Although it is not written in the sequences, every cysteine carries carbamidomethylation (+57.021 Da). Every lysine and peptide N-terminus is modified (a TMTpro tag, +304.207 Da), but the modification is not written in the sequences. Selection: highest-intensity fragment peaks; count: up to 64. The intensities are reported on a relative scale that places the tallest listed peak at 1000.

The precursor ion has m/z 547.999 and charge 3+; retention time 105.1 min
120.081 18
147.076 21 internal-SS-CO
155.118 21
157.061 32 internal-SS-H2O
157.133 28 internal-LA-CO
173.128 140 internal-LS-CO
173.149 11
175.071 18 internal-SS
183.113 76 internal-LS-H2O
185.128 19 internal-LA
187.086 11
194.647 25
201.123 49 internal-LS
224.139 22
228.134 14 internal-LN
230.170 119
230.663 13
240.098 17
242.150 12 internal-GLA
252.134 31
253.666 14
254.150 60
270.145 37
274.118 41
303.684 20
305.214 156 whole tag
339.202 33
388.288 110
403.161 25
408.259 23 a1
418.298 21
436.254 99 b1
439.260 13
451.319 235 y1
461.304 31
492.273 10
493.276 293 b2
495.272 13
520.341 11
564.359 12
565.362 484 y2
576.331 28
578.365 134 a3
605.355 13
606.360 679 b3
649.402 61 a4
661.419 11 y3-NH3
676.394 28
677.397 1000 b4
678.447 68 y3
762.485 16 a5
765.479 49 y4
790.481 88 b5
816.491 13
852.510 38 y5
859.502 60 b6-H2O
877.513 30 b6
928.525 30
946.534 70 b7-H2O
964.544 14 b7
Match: MGLALSSLNK 0.99
Mods: only the fixed ones
Matched intensity: 82%
Bond coverage: 9 of 9
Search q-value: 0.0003
From protein: Small glutamine-rich tetratricopeptide repeat-containing protein alpha (SGTA, O43765)
Measured neutral mass: 1640.975 Da
Stretches of unproven order: none

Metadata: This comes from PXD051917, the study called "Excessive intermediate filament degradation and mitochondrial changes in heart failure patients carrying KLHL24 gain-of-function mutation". Sample from Homo sapiens. Proteins were proteolysed with trypsin. MS/MS on Orbitrap Exploris 480, fragmentation by HCD.